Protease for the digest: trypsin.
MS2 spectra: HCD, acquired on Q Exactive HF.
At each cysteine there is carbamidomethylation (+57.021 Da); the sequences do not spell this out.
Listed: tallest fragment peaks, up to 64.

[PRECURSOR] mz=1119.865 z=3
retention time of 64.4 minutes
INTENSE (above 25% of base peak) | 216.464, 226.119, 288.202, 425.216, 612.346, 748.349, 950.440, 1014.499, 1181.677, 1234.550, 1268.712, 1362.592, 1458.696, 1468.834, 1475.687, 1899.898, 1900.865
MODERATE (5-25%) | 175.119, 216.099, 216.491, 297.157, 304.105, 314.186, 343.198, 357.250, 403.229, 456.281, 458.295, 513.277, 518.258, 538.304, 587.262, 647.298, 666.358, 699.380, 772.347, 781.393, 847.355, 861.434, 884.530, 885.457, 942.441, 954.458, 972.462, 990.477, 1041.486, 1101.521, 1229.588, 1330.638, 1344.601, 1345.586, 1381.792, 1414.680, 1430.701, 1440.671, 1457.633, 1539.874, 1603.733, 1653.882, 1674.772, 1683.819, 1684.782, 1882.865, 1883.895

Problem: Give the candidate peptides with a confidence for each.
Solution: ERNLVSWESQTQPQAQLQDEEITEDDLR (prob. 99%)

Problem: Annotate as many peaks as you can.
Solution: 175.119 = y1, 216.099 = internal-SQ, 226.119 = internal-QP, 288.202 = y2, 297.157 = internal-PQA, 403.229 = y3, 425.216 = internal-QPQA, 513.277 = b4, 518.258 = y4, 612.346 = b5, 647.298 = y5, 666.358 = internal-PQAQLQ, 699.380 = b6, 748.349 = y6, 861.434 = y7, 885.457 = b7, 950.440 = y16 2+, 972.462 = y8-H2O, 990.477 = y8, 1014.499 = b8, 1101.521 = b9, 1229.588 = b10, 1234.550 = y10, 1330.638 = b11, 1344.601 = y11-H2O, 1345.586 = y11-NH3, 1362.592 = y11, 1430.701 = a12, 1440.671 = b12-H2O, 1458.696 = b12, 1475.687 = y12, 1603.733 = y13, 1674.772 = y14, 1683.819 = b14, 1882.865 = y16-NH3, 1899.898 = y16

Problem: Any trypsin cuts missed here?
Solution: The sequence shows 1: after R2.